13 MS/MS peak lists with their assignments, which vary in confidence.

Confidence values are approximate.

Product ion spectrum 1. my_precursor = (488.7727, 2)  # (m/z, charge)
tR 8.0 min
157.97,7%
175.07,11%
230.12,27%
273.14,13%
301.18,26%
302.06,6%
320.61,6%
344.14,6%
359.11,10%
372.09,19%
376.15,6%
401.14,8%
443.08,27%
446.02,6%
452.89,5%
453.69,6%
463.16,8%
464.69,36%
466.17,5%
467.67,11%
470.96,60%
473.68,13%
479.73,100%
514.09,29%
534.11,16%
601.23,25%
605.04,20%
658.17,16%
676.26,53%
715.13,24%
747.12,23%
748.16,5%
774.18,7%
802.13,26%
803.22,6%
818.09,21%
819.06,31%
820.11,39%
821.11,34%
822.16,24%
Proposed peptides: {"[TMT6plex]-AAAASGGSR": "99%"}
Share of listed intensity explained: 55%
Protein: Calcium binding protein 1 (Cabp1, D3Z1M4)
Position in protein: 69-77
Residues the ladder does not order: none
Peaks accounted for: y_1-NH3+ (157.97) | y_1+ (175.07) | a_1+ (273.14) | b_1+ (301.18) | a_2+ (344.14) | b_2+ (372.09) | y_4+ (376.15) | b_3+ (443.08) | y_5-NH3+ (446.02) | y_5+ (463.16) | p-H2O++ (479.73) | b_4+ (514.09) | y_6+ (534.11) | b_5+ (601.23) | y_7+ (605.04) | b_6+ (658.17) | y_8+ (676.26) | b_7+ (715.13) | a_8+ (774.18) | b_8+ (802.13) | b_8+ 13C (803.22)

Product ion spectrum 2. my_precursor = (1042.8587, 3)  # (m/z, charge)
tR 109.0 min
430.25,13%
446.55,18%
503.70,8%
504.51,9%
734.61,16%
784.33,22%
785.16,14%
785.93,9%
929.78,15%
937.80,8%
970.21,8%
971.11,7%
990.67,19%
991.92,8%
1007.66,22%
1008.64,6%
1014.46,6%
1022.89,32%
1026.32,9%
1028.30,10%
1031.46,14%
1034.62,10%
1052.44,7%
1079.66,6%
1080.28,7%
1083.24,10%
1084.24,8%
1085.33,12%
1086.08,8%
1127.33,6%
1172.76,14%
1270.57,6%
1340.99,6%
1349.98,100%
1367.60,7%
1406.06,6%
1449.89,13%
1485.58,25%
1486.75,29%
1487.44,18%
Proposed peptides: {"[TMT6plex]-SLPQEWLWC[Carbamidomethyl]ETWC[Carbamidomethyl]DDASK[TMT6plex]K[TMT6plex]": "99%"}
Share of listed intensity explained: 25%
Protein: UDP-glucose:glycoprotein glucosyltransferase 1 (Uggt1, Q6P5E4)
Position in protein: 1467-1485
Residues the ladder does not order: P3-E5, C9-T11, W12-D14, D15-K19
Peaks accounted for: b_2+ (430.25) | y_5++ (503.70) | y_8++ (734.61) | b_5+ (784.33) | b_5+ 13C (785.16) | y_11++ (929.78) | b_6+ (970.21) | y_12++ (1022.89) | b_7+ (1083.24) | y_18++ (1406.06)

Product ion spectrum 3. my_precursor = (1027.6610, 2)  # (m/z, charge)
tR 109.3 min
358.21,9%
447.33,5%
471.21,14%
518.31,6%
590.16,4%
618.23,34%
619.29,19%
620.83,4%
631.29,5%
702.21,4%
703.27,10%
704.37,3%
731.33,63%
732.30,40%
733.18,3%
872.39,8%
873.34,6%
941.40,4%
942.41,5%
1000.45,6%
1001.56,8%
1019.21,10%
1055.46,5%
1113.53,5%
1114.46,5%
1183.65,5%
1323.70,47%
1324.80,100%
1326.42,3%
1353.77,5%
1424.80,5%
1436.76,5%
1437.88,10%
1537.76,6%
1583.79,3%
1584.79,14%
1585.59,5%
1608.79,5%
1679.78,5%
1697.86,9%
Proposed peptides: {"[TMT6plex]-QIFIPILQGLALAAK[TMT6plex]": "99%"}
Share of listed intensity explained: 46%
Residues the ladder does not order: Q1-I2, P5-I6, G9-L10, A14-K15
Peaks accounted for: b_1+ or y_1-H2O+ (358.21) | y_2+ (447.33) | b_2+ (471.21) | y_3+ (518.31) | a_3+ (590.16) | b_3+ (618.23) | y_4+ (631.29) | y_5+ (702.21) | a_4+ (703.27) | b_4+ (731.33) | y_7+ (872.39) | y_7+ 13C (873.34) | b_6+ (941.40) | y_8+ (1000.45) | y_9+ (1113.53) | y_11+ (1323.70) | y_12+ (1436.76) | y_13+ (1583.79)

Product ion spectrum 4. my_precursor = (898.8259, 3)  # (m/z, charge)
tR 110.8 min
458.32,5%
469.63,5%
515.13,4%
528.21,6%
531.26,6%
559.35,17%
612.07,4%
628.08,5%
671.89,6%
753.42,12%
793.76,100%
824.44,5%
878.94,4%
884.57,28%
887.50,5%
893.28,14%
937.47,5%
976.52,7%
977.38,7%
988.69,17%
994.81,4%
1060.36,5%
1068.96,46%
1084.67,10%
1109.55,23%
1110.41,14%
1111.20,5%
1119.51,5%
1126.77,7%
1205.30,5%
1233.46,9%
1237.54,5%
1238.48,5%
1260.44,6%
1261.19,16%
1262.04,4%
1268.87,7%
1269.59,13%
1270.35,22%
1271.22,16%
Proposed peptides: {"[TMT6plex]-GGNTPPALGDLFAGGFPVLRPAGQR": "90%"}
Share of listed intensity explained: 50%
Protein: WAS/WASL-interacting protein family member 3 (Wipf3, P0C7L0)
Position in protein: 103-127
Residues the ladder does not order: G1-N3, G9-D10, L11-A13, G14-R20, P21-R25
Peaks accounted for: b_3+ (458.32) | y_5+ (528.21) | a_4+ (531.26) | b_4+ (559.35) | y_12++ (628.08) | b_6+ (753.42) | y_15++ (793.76) | b_7+ (824.44) | b_8+ (937.47) | y_21++ (1068.96) | b_10+ (1109.55) | b_10+ 13C (1110.41)

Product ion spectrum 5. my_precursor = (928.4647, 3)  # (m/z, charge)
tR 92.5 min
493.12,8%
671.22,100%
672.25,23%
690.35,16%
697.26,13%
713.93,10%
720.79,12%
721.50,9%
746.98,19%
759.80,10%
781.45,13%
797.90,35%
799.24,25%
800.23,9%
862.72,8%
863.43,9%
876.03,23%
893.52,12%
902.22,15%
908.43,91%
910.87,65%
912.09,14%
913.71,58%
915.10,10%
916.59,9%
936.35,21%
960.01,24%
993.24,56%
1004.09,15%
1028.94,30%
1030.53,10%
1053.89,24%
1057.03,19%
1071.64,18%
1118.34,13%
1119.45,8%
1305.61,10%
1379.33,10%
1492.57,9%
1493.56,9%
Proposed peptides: {"[TMT6plex]-AVDADSGYNAWLSYELQPATGAVR": "60%"}
Peaks accounted for: y_7+ (671.22) | y_7+ 13C (672.25) | b_11++ (690.35) | b_12++ (746.98) | b_13-H2O++ or y_8-H2O+ (781.45) | y_8+ (799.24) | y_8+ 13C (800.23) | b_14-H2O++ (862.72) | b_15++ (936.35) | b_16++ (993.24) | b_17++ (1057.03) | b_23++ (1305.61) | b_11+ (1379.33) | b_12+ (1492.57) | b_12+ 13C (1493.56)

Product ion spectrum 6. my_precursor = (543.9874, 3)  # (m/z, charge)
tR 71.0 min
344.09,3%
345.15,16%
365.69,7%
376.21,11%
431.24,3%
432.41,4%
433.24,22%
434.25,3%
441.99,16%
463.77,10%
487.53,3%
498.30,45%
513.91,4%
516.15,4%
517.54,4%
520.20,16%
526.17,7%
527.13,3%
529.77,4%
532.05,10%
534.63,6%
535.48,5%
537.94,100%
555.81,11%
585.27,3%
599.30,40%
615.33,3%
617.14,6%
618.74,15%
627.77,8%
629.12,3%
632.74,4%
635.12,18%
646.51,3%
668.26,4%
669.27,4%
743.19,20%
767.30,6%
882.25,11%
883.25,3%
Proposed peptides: {"[TMT6plex]-VLPEVDLDSGK[TMT6plex]": "99%"}
Share of listed intensity explained: 72%
Residues the ladder does not order: V1-E4
Peaks accounted for: y_1+ (376.21) | y_2+ (433.24) | y_2+ 13C (434.25) | b_2+ or b_6++ (441.99) | b_7++ (498.30) | y_3+ (520.20) | p-H2O+++ (537.94) | b_8++ (555.81) | b_9++ (599.30) | y_4-H2O+ (617.14) | b_10-H2O++ (618.74) | b_10++ (627.77) | y_4+ (635.12) | b_4+ (668.26) | b_5+ (767.30) | b_6+ (882.25) | b_6+ 13C (883.25)

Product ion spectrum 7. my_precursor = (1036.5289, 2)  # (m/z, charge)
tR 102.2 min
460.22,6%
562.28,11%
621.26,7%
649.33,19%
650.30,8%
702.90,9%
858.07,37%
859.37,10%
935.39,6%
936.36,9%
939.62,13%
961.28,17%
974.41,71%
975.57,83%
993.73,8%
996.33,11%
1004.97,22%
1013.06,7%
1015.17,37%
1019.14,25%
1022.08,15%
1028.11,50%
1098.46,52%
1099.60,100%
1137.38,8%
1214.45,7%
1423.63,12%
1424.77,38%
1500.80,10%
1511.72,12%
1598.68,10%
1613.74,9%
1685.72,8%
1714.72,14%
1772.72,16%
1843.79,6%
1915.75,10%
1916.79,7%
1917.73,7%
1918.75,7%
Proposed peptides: {"[TMT6plex]-ASSSSPLDYSFQLTPSR": "90%"}
Share of listed intensity explained: 27%
Protein: Serine/threonine-protein kinase PAK 5 (Pak5, Q8C015)
Position in protein: 222-238
Residues the ladder does not order: A1-S4, P6-L7, S10-L13, T14-R17
Peaks accounted for: y_4+ (460.22) | b_4+ (562.28) | a_5+ (621.26) | b_5+ (649.33) | b_5+ 13C (650.30) | b_7+ (859.37) | y_8+ (935.39) | b_8+ (974.41) | y_9+ (1098.46) | b_9+ (1137.38) | y_12+ (1423.63) | a_14+ (1685.72)

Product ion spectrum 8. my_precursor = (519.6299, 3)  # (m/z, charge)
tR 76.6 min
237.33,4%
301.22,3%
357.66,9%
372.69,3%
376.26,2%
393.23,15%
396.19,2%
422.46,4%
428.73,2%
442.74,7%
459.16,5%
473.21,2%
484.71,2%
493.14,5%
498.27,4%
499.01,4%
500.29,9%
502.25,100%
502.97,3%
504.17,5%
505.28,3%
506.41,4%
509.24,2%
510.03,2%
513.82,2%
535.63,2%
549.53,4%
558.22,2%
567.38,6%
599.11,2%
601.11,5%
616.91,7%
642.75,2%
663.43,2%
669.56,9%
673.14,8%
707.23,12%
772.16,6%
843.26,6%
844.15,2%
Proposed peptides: {"[TMT6plex]-FSHLAVDVVQGR": "99%"}
Share of listed intensity explained: 29%
Residues the ladder does not order: F1-H3, Q10-R12
Peaks accounted for: b_4++ (357.66) | b_5++ (393.23) | b_6++ (442.74) | y_4+ (459.16) | b_7++ (500.29) | b_8++ (549.53) | y_5+ (558.22) | b_9++ (599.11) | b_3+ (601.11) | y_6+ (673.14) | y_7+ (772.16) | y_8+ (843.26) | y_8+ 13C (844.15)

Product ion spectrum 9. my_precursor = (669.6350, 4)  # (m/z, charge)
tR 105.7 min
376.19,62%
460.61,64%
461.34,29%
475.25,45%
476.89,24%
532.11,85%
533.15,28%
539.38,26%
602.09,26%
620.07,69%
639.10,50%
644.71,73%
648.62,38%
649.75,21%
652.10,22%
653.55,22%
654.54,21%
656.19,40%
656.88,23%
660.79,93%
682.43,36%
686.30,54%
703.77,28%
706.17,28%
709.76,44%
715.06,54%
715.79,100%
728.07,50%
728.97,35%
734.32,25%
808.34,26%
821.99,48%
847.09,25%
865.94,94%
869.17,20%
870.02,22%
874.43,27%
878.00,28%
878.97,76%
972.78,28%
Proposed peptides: {"[TMT6plex]-GWLLASLDGQTTGLIPANYVK[TMT6plex]": "90%"}
Share of listed intensity explained: 21%
Protein: Peroxisomal membrane protein PEX13 (Pex13, Q9D0K1)
Position in protein: 314-334
Residues the ladder does not order: G1-Q10, T12-L14, P16-Y19
Peaks accounted for: y_1+ (376.19) | y_2+ (475.25) | b_11++ (686.30) | y_11++ (703.77) | b_12-H2O++ (728.07) | b_14++ (821.99) | b_15++ (878.97)

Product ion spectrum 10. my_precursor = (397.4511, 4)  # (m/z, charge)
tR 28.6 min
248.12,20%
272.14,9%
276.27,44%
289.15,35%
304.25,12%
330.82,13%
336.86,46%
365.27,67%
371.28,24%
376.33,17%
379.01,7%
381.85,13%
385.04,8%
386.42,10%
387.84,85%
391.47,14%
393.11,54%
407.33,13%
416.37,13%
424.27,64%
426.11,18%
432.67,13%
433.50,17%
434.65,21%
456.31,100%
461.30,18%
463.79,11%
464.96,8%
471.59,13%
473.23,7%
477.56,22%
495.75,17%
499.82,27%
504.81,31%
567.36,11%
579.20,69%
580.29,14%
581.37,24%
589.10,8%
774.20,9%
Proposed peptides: {"[TMT6plex]-WYPHGQYHNR": "99%"}
Share of listed intensity explained: 53%
Protein: Large ribosomal subunit protein mL42 (Mrpl42, Q9CPV3)
Position in protein: 123-132
Residues the ladder does not order: W1-Y2, G5-Q6, N9-R10
Peaks accounted for: y_2-NH3+ (272.14) | y_2+ (289.15) | y_8+++ (336.86) | y_6++ (387.84) | p-H2O++++ (393.11) | b_4++ (407.33) | y_3+ (426.11) | y_7++ (456.31) | b_6++ (499.82) | y_8++ (504.81) | b_2+ (579.20) | b_2+ 13C (580.29) | b_7++ (581.37) | y_4+ (589.10) | y_6+ (774.20)

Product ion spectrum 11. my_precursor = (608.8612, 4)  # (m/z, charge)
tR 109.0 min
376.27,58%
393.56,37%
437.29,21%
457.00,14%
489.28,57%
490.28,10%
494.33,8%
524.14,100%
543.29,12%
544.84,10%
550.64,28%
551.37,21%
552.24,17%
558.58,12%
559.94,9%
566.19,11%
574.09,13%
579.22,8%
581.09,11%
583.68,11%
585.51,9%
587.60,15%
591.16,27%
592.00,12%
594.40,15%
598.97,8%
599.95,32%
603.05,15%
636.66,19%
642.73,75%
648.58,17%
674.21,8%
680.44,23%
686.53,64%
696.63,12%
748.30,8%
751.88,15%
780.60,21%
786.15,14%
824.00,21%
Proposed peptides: {"[TMT6plex]-IGC[Carbamidomethyl]LLSGGLDSSLVAASLLK[TMT6plex]": "90%"}
Share of listed intensity explained: 36%
Protein: Asparagine synthetase [glutamine-hydrolyzing] (Asns, Q61024)
Position in protein: 253-272
Residues the ladder does not order: I1-L5, G7-L18
Peaks accounted for: y_1+ (376.27) | y_2+ (489.28) | y_2+ 13C (490.28) | b_11-H2O++ (642.73) | b_12-H2O++ (686.53) | y_13++ or b_13++ (751.88) | y_14++ (780.60) | y_15++ (824.00)

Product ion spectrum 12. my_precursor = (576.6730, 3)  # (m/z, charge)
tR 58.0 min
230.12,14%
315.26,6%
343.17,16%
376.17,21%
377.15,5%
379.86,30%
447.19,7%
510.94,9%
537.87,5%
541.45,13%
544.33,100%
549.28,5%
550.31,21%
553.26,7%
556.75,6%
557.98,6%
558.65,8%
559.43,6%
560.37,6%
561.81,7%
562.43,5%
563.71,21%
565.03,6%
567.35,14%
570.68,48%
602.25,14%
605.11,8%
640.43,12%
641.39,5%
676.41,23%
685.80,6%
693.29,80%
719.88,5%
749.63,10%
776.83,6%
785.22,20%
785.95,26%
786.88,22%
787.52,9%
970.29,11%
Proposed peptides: {"[TMT6plex]-LPLTNSDRPEK[TMT6plex]": "98%"}
Share of listed intensity explained: 40%
Protein: Cyclin-T2 (Ccnt2, Q7TQK0)
Position in protein: 483-493
Residues the ladder does not order: P2-L3, N5-D7, P9-E10
Peaks accounted for: b_1+ (343.17) | y_1+ (376.17) | y_1+ 13C (377.15) | y_4++ (379.86) | y_7++ (537.87) | b_3+ (553.26) | b_8++ (563.71) | p-H2O+++ (570.68) | y_3+ (602.25) | y_10++ (693.29) | b_7+ (970.29)

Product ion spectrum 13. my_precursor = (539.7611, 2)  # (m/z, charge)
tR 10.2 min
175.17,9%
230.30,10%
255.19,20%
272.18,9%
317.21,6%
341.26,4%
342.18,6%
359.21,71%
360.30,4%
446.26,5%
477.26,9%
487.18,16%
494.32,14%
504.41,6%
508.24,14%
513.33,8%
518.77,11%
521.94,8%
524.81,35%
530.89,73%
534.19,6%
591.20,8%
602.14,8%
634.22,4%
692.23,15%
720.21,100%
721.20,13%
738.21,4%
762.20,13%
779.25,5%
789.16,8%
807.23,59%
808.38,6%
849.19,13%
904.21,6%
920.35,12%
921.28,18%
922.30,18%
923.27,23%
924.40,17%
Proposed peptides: {"[TMT6plex]-SC[Carbamidomethyl]GGESPR": "99%"}
Share of listed intensity explained: 66%
Protein: CRK SH3-binding GNRP (Rapgef1, Q3UHC1)
Position in protein: 355-362
Residues the ladder does not order: none
Peaks accounted for: y_1+ (175.17) | y_2-NH3+ (255.19) | y_2+ (272.18) | b_1+ (317.21) | y_3-H2O+ (341.26) | y_3-NH3+ (342.18) | y_3+ (359.21) | y_3+ 13C (360.30) | b_2+ (477.26) | p-H2O++ (530.89) | b_3+ (534.19) | b_4+ (591.20) | y_6+ (602.14) | a_5+ (692.23) | b_5+ (720.21) | b_5+ 13C (721.20) | y_7+ (762.20) | a_6+ (779.25) | b_6-H2O+ (789.16) | b_6+ (807.23) | b_6+ 13C (808.38) | b_7+ (904.21)

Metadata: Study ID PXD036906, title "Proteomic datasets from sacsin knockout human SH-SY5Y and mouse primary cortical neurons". Source species: Mus musculus. Protein cleavage by trypsin. The data were collected using CID fragmentation. Fragments were measured at unit resolution, so match them within 0.5 m/z.